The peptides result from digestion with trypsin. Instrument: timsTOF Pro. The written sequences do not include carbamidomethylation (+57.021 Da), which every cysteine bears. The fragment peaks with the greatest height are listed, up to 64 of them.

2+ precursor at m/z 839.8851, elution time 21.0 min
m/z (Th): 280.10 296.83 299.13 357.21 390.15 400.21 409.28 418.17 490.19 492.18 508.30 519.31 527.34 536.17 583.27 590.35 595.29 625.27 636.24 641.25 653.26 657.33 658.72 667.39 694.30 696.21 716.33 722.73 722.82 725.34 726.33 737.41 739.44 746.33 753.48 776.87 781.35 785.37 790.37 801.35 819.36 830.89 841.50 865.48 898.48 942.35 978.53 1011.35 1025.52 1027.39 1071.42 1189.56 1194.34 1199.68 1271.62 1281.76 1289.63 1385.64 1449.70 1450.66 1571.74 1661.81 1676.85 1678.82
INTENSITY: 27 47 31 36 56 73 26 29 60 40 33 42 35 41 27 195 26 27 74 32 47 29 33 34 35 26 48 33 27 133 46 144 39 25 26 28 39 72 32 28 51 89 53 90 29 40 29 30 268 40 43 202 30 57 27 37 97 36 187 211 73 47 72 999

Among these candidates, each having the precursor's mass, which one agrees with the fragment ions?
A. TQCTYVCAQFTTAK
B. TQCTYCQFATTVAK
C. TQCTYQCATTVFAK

Answer: B
The b and y ions that match come to 4 for A, 9 for B and 6 for C.

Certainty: 99%
Peak identities: {"390.15": "b3", "519.31": "y5", "590.35": "y6", "636.24": "b5-18", "716.33": "y12-18^2", "725.34": "y12^2", "737.41": "y7", "830.89": "precursor-18^2", "865.48": "y8", "942.35": "b7", "1025.52": "y9", "1271.62": "y11-18", "1289.63": "y11"}